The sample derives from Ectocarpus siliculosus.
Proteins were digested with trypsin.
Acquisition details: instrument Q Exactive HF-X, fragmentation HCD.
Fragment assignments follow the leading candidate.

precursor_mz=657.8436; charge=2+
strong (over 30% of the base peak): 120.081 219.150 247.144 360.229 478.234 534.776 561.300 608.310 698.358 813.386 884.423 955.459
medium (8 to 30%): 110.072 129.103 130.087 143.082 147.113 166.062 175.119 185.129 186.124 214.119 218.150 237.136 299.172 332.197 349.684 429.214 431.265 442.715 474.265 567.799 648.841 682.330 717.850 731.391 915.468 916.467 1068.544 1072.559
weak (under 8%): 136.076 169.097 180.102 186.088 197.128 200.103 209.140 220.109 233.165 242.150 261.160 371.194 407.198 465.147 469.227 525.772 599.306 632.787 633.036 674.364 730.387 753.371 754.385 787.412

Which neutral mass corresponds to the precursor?
Take the m/z, subtract 1.00728, multiply what remains by 2, and you get 1313.673 Da.

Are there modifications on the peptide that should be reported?
No, none.

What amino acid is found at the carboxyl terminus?
That is arginine (R).

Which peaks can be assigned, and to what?
247.144 b2; 219.150 a2; 534.776 y10^2; 955.459 y9; 698.358 y6; 884.423 y8; 478.234 y9^2; 120.081 immonium F; 813.386 y7; 360.229 b3; 561.300 y5; 608.310 y11^2; 1068.544 y10; 474.265 y4; 175.119 y1; 110.072 immonium H; 442.715 y8^2; 648.841 parent-H2O^2; 349.684 y6^2; 332.197 internal FLA; 143.082 internal AA; 185.129 internal LA; 431.265 b4; 407.198 y7^2; 261.160 internal FL; 525.772 y10-H2O^2; 233.165 internal FL-CO; 469.227 y9-H2O^2; 754.385 b7; 371.194 internal LAAD; 599.306 y11-H2O^2

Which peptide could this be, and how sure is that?
1. VFLAADHSPTTR - 99%

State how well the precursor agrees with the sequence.
We calculate m/z 657.8437, so the error is -0.1 ppm.

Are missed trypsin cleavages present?
Missed cleavages: none.

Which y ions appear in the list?
y1, y4, y5, y6, y7, y8, y9, y10 and y11.

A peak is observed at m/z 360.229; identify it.
m/z 360.229 is labelled b3, which refers to the first 3 residues (VFL), charge 1+.